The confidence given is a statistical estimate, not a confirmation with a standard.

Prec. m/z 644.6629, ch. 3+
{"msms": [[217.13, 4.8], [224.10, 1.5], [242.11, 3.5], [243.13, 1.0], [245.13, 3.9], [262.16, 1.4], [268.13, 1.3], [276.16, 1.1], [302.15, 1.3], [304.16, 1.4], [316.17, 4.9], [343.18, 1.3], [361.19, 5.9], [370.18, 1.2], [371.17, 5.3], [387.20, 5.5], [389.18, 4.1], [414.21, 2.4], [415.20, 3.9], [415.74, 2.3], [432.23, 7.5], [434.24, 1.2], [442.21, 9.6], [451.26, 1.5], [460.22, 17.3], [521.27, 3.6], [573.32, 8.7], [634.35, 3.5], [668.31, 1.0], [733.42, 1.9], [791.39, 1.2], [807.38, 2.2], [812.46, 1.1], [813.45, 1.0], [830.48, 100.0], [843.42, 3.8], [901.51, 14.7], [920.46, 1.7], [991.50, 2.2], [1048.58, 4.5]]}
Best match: VQDLTAGAQGSLTDIGTER
Assignment confidence: 60%
Identified fragments:
304.16  y2
387.20  y3-H2O
791.39  y7
991.50  y9

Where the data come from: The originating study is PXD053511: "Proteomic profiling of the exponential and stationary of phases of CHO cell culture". Species of origin: Cricetulus griseus. Sample conditions: strain: CHO-K1GS (non-antibody producing); material: cell pellet; medium: CD FortiCHO with 4 mM L-glutamine; treatment: cycloheximide before harvest; dose: 100 µg/ml for 5 min; time: 96 h (exponential phase). Digestion enzyme: trypsin. MS instrument: Orbitrap Eclipse | fragmentation: HCD.